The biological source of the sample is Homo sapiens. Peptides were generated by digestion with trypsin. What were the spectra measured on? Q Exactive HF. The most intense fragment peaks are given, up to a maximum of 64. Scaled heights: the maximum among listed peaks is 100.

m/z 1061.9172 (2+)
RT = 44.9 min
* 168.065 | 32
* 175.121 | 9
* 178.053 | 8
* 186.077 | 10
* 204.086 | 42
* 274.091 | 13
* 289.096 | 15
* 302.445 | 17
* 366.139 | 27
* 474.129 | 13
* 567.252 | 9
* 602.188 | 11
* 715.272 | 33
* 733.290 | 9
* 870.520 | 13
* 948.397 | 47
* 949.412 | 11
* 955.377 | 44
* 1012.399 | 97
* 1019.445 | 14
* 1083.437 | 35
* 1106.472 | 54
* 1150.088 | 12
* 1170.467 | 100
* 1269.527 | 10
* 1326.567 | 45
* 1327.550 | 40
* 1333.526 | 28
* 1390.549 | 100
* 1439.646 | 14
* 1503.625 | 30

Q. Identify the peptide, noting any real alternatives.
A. EDSC[Carbamidomethyl]QLGYSAGPC[Carbamidomethyl]MGM[Oxidation]TSR
Probability: 85%
Alternative assignments: EDSC[Carbamidomethyl]QLGYSAGPC[Carbamidomethyl]M[Oxidation]GMTSR, probability 15%
The peaks do not settle the modification site.

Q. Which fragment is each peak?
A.
175.121	y1
289.096	internal-C[Carbamidomethyl]Q
474.129	b4-H2O
567.252	y5
602.188	b5-H2O
715.272	b6-H2O
733.290	b6
948.397	y9-CH4SO
955.377	y8
1012.399	y9
1083.437	y10
1106.472	y11-CH4SO
1170.467	y11
1269.527	y12-CH4SO
1333.526	y12
1390.549	y13
1439.646	y14-CH4SO
1503.625	y14

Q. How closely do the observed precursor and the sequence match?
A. Error -1.2 ppm vs. calculated m/z 1061.9185.